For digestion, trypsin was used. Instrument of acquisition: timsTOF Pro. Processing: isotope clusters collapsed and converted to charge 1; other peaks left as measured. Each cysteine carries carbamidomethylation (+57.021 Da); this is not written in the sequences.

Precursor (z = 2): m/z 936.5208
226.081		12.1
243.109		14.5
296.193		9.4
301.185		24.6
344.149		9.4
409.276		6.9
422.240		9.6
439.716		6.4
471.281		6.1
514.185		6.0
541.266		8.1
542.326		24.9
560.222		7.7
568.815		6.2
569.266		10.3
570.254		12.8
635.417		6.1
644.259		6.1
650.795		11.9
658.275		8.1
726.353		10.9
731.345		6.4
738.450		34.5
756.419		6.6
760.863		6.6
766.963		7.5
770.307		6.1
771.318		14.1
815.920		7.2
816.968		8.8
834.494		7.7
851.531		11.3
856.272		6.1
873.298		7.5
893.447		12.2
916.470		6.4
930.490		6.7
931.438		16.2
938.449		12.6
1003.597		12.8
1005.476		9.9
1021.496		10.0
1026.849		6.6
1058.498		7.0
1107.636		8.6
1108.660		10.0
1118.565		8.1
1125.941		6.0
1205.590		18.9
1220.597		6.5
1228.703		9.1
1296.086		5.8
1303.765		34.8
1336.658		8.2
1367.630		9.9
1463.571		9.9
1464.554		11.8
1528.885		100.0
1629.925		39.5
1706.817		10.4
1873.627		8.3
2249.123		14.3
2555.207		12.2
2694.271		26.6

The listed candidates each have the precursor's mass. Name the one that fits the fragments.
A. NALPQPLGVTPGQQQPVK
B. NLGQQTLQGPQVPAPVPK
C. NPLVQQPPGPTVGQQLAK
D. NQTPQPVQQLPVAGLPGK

Choose D, NQTPQPVQQLPVAGLPGK. Matching the b and y ions to the spectrum gives 0 for A, 1 for B, 1 for C and 12 for D.

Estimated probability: 99%
Marked peaks: b2-NH3 at 226.081 | b2 at 243.109 | y3 at 301.185 | int(PQPV) at 422.240 | a5 at 541.266 | y6 at 542.326 | b5 at 569.266 | y8 at 738.450 | y15-NH3²⁺ at 756.419 | y9-NH3 at 834.494 | y9 at 851.531 | b8 at 893.447 | b9 at 1021.496 | y11 at 1107.636 | y13 at 1303.765 | y15 at 1528.885 | y16 at 1629.925